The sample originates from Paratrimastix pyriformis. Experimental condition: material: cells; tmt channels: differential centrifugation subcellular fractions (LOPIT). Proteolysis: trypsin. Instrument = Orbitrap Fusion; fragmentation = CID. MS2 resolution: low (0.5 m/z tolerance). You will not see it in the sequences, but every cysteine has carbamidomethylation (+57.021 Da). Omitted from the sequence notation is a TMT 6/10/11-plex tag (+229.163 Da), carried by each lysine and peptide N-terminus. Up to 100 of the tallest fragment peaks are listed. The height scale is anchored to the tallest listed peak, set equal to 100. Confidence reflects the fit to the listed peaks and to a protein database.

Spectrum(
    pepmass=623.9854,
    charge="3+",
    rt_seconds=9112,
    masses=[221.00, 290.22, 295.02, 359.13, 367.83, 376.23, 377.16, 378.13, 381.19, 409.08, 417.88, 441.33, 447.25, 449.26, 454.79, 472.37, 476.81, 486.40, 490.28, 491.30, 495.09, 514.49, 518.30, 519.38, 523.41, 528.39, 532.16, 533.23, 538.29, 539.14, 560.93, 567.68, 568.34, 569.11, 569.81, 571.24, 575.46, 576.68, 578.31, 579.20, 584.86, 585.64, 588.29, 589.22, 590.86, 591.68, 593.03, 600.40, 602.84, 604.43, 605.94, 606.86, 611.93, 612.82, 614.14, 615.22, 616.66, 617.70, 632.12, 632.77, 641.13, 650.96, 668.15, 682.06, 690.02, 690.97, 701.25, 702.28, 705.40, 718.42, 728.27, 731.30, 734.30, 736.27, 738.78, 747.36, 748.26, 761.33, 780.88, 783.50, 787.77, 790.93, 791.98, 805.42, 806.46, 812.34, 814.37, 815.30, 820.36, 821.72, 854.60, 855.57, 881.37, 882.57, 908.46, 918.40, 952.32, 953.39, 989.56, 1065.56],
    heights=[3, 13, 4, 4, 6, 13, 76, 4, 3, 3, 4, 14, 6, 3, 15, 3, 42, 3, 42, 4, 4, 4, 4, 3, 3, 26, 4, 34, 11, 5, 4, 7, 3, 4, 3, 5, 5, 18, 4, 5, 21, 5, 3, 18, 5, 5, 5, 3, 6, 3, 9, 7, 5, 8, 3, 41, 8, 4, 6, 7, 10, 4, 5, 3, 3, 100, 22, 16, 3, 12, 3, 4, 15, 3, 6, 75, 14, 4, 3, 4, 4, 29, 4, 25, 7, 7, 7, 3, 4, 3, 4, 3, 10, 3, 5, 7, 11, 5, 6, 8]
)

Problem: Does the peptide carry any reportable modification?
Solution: No reportable modification.

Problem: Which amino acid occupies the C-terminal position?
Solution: Arginine, written R.

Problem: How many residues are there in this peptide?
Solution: A total of 14 residues.

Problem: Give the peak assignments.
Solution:
290.22,y2
377.16,y3
378.13,y3 iso1
441.33,b5++
490.28,y4
491.30,y4 iso1
533.23,b7++
576.68,b8++
589.22,y5
641.13,b9++
690.97,b10++
701.25,y6-NH3
718.42,y6
734.30,b4
747.36,b11++
790.93,b12++
805.42,y7
806.46,y7 iso1
881.37,b5
882.57,b5 iso1
918.40,y8
952.32,b6
953.39,b6 iso1
989.56,y9
1065.56,b7

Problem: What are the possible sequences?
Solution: SCWAFALSEVLSDR 99%

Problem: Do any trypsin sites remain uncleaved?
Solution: Missed sites: 0.

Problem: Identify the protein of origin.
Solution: Gut-specific cysteine proteinase (PAPYR_6315, A0ABQ8UFJ1), residues 98 to 111.

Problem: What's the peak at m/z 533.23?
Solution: m/z 533.23 = b7++; the first 7 residues (SCWAFAL), charge 2+.